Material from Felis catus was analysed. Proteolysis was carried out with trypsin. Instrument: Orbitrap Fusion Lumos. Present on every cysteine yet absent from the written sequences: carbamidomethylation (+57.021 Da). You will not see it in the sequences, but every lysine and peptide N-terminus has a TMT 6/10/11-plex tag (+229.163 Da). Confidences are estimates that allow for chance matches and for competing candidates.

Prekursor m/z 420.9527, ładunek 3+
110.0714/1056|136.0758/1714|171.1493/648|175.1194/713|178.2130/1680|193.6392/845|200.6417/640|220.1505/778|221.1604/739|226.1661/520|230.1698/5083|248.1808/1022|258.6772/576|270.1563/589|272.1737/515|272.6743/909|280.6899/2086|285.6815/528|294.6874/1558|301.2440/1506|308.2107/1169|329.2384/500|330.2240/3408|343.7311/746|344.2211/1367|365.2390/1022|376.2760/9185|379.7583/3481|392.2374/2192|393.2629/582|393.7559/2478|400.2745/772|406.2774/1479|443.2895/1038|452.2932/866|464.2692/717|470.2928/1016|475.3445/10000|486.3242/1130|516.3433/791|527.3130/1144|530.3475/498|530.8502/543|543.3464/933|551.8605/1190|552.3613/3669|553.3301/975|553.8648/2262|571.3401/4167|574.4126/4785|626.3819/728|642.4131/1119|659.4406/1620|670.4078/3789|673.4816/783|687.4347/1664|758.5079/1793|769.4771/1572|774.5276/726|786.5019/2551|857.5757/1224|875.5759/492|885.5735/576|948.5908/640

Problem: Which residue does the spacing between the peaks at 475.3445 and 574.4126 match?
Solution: For a gap of 99.0681, the match is valine (V), with residue mass 99.0684.

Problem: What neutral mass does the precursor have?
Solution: The calculation (m/z − 1.00728) × 3 returns 1259.836 Da.

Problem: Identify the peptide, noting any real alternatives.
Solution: {"RTTVVVK": 0.99}

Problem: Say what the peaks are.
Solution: 475.3445 = y2, 376.2760 = y1, 230.1698 = intact tag, 574.4126 = y3, 571.3401 = b3-NH3, 670.4078 = b4-NH3, 786.5019 = b5, 393.7559 = b5++, 758.5079 = a5, 687.4347 = b4, 659.4406 = a4, 769.4771 = b5-NH3, 294.6874 = b3++, 344.2211 = b4++, 857.5757 = a6, 443.2895 = b6++, 470.2928 = b2-NH3, 193.6392 = b1++, 673.4816 = y4, 774.5276 = y5, 885.5735 = b6, 285.6815 = b3-H2O++, 875.5759 = y6

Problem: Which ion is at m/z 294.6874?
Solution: The ion observed at m/z 294.6874 is b3++. It represents the first 3 residues (RTT), charge 2+.

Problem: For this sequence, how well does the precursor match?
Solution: The calculated m/z comes out at 420.9516, for an error of +2.5 ppm.

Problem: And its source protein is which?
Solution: Alpha-2-macroglobulin (A2M, A0ABI7YCN6), residues 106 to 112.

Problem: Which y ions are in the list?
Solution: y1, y2, y3, y4, y5 and y6.